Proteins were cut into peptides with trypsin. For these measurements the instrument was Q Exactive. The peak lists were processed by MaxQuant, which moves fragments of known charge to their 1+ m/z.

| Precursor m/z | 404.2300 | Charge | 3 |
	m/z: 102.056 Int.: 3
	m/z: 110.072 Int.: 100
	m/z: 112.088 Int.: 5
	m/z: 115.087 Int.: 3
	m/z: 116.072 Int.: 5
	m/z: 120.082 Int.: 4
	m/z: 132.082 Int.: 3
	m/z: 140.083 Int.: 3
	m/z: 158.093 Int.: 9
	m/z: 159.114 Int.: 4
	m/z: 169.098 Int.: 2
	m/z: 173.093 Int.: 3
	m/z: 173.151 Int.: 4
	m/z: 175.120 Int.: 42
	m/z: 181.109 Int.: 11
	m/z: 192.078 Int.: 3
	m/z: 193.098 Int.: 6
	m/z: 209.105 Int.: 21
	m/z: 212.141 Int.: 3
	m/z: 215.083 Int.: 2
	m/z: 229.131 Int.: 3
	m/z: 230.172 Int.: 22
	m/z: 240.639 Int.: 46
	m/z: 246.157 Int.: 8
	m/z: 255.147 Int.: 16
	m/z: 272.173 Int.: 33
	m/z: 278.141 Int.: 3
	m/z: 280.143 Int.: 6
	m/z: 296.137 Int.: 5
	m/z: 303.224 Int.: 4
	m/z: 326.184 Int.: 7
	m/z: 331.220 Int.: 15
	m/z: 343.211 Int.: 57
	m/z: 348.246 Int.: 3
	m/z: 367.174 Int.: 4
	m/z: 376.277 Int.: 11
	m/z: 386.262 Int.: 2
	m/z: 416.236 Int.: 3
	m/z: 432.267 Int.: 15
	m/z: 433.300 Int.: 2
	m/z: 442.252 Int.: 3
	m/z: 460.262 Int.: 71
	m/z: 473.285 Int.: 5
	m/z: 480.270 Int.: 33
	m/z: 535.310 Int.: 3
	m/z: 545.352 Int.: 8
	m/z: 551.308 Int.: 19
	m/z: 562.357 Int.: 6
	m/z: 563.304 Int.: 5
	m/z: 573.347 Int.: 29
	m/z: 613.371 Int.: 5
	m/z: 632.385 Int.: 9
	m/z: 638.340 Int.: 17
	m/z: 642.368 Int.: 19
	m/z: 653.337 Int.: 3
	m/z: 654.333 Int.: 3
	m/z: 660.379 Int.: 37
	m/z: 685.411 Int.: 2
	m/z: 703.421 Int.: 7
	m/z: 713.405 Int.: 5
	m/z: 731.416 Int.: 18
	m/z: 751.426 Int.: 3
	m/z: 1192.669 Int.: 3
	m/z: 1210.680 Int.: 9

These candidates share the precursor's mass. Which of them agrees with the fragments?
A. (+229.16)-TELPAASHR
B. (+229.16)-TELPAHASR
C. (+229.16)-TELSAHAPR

Option C.

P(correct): 99%
Peak identities:
* 175.120 = y1
* 272.173 = y2
* 343.211 = y3
* 480.270 = y4
* 240.639 = y4++
* 551.308 = y5
* 638.340 = y6
* 751.426 = y7
* 331.220 = b1
* 460.262 = b2
* 573.347 = b3
* 660.379 = b4
* 731.416 = b5
* 158.093 = y1-NH3
* 255.147 = y2-NH3
* 326.184 = y3-NH3
* 442.252 = b2-H2O
* 642.368 = b4-H2O
* 713.405 = b5-H2O
* 303.224 = a1
* 432.267 = a2
* 545.352 = a3
* 632.385 = a4
* 703.421 = a5
* 1210.680 = prec
* 169.098 = int. AP
* 181.109 = int. AH-CO
* 209.105 = int. AH
* 280.143 = int. AHA
* 296.137 = int. SAH
* 367.174 = int. SAHA
* 102.056 = immonium E
* 110.072 = immonium H
* 112.088 = immonium R-NH3
* 230.172 = cleaved tag